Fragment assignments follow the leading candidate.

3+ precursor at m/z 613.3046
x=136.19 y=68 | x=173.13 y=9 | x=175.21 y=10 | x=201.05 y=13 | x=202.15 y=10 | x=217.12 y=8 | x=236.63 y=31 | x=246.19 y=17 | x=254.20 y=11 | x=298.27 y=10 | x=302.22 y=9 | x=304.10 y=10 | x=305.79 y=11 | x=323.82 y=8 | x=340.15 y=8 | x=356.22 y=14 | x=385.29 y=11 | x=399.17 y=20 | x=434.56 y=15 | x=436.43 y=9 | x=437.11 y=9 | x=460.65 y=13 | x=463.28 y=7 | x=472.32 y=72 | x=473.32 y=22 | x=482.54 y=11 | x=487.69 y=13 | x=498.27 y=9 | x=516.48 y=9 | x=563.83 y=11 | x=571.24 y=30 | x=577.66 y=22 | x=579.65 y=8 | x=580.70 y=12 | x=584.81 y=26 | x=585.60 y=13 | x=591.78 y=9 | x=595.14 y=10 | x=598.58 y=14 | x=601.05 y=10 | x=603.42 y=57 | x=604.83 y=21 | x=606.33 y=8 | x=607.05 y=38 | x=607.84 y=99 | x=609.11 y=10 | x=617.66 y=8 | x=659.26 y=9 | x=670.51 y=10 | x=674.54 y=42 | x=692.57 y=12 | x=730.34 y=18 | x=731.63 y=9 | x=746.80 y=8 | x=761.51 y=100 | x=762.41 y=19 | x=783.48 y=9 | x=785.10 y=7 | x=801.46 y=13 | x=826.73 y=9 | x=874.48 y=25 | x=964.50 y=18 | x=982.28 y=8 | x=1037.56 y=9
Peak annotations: y1 175.21 | y2 246.19 | y4 472.32 | y4^2+ 236.63 | y5 603.42 | y5^2+ 302.22 | y6 674.54 | y7 761.51 | y8 874.48 | y9 1037.56 | b7 730.34 | b8 801.46 | b9 964.50 | b5-18 498.27 | b8-18 783.48 | a2 173.13 | imm. Y 136.19 | y4 isotope 473.32 | y7 isotope 762.41
What it could be: {"ISDTVVDAYLSAMPEAR": 0.99}
Modifications: none | Precursor mass error: -0.4 ppm | Bonds covered: 9 of 16 | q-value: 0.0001 | Organism: Methylorubrum extorquens | Stretches of unproven order: I1-D7, P14-E15

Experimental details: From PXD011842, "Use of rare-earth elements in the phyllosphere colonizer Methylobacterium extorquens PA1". The sample originates from Methylorubrum extorquens PA1. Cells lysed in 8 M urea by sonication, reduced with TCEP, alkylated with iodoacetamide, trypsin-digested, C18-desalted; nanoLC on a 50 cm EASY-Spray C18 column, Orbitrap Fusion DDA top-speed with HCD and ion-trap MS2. The peptides come from proteins digested with trypsin. Mass spectrometer: Orbitrap Fusion. Fragmentation method: HCD. Fragment tolerance: 0.5 m/z.